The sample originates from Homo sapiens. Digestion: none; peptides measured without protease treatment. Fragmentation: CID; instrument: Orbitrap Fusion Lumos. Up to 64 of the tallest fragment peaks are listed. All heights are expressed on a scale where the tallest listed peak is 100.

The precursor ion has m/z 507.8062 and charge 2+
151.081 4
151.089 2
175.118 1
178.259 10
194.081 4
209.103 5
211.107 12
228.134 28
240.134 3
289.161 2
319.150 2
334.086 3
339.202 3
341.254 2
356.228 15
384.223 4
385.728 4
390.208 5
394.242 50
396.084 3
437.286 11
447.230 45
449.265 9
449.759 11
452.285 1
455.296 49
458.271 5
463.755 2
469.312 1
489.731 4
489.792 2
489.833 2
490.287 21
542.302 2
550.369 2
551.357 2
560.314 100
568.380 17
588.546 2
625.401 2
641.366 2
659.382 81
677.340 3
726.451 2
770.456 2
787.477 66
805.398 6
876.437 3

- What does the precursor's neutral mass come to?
  The m/z less the proton mass (1.00728), all multiplied by 2, is 1013.598 Da.

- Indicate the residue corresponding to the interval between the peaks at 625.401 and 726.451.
  Between the peaks lies a gap of 101.050, matching threonine (T), for which the residue mass is 101.048.

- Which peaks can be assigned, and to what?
  560.314 [y5], 659.382 [y6], 787.477 [y7], 394.242 [y7++], 455.296 [b4], 447.230 [y4], 228.134 [b2], 568.380 [b5], 356.228 [b3], 211.107 [b2-NH3], 449.759 [y8-NH3++], 437.286 [b4-H2O], 449.265 [y8-H2O++], 390.208 [y3], 458.271 [y8++], 385.728 [y7-NH3++], 339.202 [b3-NH3], 550.369 [b5-H2O], 542.302 [y5-H2O], 341.254 [internal KVI], 551.357 [b5-NH3], 625.401 [b6], 289.161 [y2], 770.456 [y7-NH3], 726.451 [b7], 641.366 [y6-H2O], 469.312 [internal QKVI], 175.118 [y1]

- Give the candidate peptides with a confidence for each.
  {"VQKVIGTNR": "99%"}

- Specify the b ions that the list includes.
  b2, b3, b4, b5, b6 and b7.

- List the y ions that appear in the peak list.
  y1, y2, y3, y4, y5, y6, y7 and y8.

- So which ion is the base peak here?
  m/z: 560.314 | Ion: y5 | Description: the last 5 residues (IGTNR), charge 1+

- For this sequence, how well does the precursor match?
  Calculation gives m/z 507.8064, hence an error of -0.3 ppm.